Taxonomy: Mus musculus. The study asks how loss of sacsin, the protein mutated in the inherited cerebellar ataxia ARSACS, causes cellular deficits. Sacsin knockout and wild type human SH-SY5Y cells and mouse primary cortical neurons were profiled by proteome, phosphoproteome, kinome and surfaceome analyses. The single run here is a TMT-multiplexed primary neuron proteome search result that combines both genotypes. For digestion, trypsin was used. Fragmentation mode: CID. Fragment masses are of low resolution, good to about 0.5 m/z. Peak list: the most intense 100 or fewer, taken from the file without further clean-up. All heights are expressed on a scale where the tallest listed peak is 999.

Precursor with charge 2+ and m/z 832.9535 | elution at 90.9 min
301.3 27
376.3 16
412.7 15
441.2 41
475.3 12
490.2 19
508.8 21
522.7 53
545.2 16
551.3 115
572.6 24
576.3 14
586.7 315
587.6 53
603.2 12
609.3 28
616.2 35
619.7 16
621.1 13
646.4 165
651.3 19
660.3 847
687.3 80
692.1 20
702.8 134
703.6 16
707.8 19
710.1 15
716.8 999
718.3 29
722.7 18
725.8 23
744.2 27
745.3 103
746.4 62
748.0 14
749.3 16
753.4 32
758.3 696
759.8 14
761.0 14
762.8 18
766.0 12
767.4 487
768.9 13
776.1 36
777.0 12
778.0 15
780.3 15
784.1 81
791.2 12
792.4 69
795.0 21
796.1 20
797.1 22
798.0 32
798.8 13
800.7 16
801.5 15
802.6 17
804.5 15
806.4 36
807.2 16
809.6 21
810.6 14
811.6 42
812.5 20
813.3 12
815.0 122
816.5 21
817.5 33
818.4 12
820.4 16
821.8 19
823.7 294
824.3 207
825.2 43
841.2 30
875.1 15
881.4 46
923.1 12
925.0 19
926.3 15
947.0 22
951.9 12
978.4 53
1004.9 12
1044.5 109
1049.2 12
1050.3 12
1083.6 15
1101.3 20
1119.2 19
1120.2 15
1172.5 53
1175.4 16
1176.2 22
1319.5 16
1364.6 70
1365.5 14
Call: (+229.16)-APFAAHGYGAFLTL, 0.99
Mods: a TMT 6/10/11-plex tag on the N-terminus
Molecular formula: C78[13C]4H118N17[15N]O19
Theoretical neutral mass: 1663.8925 Da
Error: -0.0 ppm
Source protein: Proteasome subunit beta type-2 (Psmb2, Q9R1P3)
Organism: Mus musculus
Precursor neutral mass: 1663.892 Da
Order not shown by the fragments: P2-A4
Fragment assignments: b9²⁺ at 551.3, b10²⁺ at 586.7, b4 at 616.2, b11²⁺ at 660.3, b5 at 687.3, b12²⁺ at 716.8, b13-H2O²⁺ at 758.3, b13²⁺ at 767.4, y7 at 784.1, b6-H2O at 806.4, parent-H2O²⁺ at 823.7, b6 at 824.3, b6 isotope at 825.2, b7 at 881.4, y9 at 978.4, b8 at 1044.5, b10 at 1172.5, y13 at 1364.6, y13 isotope at 1365.5